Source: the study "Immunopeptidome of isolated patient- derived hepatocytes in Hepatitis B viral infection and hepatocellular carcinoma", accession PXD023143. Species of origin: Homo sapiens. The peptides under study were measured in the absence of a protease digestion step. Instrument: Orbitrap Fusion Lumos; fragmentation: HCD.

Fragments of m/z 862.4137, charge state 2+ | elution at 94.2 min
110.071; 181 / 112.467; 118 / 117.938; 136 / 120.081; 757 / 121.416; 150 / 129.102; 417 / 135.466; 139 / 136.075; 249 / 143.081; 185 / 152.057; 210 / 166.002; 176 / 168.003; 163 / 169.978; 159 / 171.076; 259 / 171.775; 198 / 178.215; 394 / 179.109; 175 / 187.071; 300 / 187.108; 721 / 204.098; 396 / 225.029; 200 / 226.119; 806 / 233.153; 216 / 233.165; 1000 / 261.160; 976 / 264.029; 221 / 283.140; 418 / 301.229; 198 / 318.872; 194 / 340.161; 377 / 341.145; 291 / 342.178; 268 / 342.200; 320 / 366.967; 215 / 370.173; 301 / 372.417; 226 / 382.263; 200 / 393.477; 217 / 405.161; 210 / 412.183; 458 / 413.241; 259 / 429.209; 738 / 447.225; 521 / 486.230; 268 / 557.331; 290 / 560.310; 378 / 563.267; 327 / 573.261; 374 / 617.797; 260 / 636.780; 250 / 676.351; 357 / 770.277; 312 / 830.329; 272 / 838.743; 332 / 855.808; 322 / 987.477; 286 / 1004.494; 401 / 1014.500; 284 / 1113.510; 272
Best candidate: FLLDALSEDFSGPQNA (prob. 90%)
PTMs: none
Calculated mass: 1722.8101 Da
Bonds covered: 7 of 15
Taxon: Homo sapiens
Observed mass: 1722.813 Da
Peak labels: 204.10 [y2]; 429.21 [y4]; 486.23 [y5]; 573.26 [y6]; 261.16 [b2]; 560.31 [b5]; 1004.49 [b9]; 187.07 [y2-NH3]; 412.18 [y4-NH3]; 233.17 [a2]; 283.14 [internal-GPQ]; 340.16 [internal-PQN]; 342.20 [internal-LLD]; 370.17 [internal-SGPQ]; 413.24 [internal-LLDA]; 120.08 [immonium F]